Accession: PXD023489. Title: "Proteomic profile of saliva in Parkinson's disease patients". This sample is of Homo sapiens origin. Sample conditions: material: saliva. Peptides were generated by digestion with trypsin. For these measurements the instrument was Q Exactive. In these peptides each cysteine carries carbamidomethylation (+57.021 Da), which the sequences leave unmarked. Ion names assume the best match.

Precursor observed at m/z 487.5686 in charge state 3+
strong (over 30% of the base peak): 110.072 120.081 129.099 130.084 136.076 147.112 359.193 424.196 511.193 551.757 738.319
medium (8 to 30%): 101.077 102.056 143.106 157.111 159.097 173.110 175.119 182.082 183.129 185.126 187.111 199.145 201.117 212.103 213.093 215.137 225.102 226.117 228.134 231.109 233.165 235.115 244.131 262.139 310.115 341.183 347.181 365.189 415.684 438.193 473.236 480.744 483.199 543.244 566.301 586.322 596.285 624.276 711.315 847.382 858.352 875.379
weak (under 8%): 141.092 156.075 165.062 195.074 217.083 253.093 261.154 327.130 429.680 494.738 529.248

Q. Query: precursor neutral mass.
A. Taking the proton mass 1.00728 off the m/z and then multiplying by 3 gives 1459.684 Da.

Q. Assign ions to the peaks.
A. [(110.072, "imm H"), (120.081, "imm F"), (147.112, "y1"), (212.103, "internal NP"), (228.134, "internal LN"), (231.109, "a2"), (244.131, "y2-18"), (253.093, "internal DH"), (262.139, "y2"), (327.130, "internal NPD"), (341.183, "y3-18"), (359.193, "y3"), (429.680, "b7-17^2"), (438.193, "b7^2"), (473.236, "y4"), (483.199, "a4"), (494.738, "b8^2"), (511.193, "b4"), (543.244, "b9-17^2"), (551.757, "b9^2"), (586.322, "y5"), (596.285, "a5"), (624.276, "b5"), (738.319, "b6"), (847.382, "a7"), (858.352, "b7-17"), (875.379, "b7")]

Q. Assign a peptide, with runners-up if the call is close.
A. [Gln->pyro-Glu]-QFDHLNHLNPDK, very high

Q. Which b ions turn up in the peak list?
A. b4, b5, b6, b7, b8 and b9.

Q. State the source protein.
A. Nucleobindin-2 (NUCB2, P80303), residues 138 to 149.